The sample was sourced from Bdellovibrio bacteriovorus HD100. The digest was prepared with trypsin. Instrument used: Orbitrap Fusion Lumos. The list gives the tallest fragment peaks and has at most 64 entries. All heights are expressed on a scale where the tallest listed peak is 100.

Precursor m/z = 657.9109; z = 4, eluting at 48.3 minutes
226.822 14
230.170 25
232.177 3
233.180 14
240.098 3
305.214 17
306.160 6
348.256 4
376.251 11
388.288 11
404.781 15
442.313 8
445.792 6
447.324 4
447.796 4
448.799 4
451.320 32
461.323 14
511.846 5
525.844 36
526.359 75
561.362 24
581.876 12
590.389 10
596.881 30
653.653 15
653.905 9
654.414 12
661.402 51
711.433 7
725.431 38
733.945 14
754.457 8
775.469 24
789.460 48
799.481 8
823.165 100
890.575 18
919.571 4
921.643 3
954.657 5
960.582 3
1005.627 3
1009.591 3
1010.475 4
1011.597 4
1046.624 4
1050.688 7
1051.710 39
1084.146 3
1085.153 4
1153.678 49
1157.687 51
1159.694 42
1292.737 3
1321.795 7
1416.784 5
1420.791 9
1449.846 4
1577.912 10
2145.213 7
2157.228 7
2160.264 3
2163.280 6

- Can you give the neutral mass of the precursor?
  Neutral mass = 4 × (m/z − 1.00728) = 2627.614 Da.

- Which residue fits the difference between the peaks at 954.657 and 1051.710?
  Taking the difference yields 97.053, in agreement with proline (P), residue mass 97.053.

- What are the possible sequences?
  (tmtpro)-AK(tmtpro)IEAAEQQPAK(tmtpro)K(tmtpro)
Posterior probability: 99%
Close rivals: none found

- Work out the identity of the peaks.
  305.214 is whole tag | 348.256 is a1 | 376.251 is b1 | 404.781 is b2++ | 442.313 is y2++ | 451.320 is y1 | 461.323 is b3++ | 525.844 is b4++ | 526.359 is y4++ | 561.362 is b5++ | 581.876 is y5-NH3++ | 590.389 is y5++ | 596.881 is b6++ | 653.653 is precursor-NH3++++ | 653.905 is precursor-NH3++++ isotope | 654.414 is y6++ | 661.402 is b7++ | 725.431 is b8++ | 754.457 is y8++ | 789.460 is b9++ | 921.643 is b3 | 954.657 is y3 | 1050.688 is b4 | 1051.710 is y4 | 1321.795 is b7 | 1449.846 is b8 | 1577.912 is b9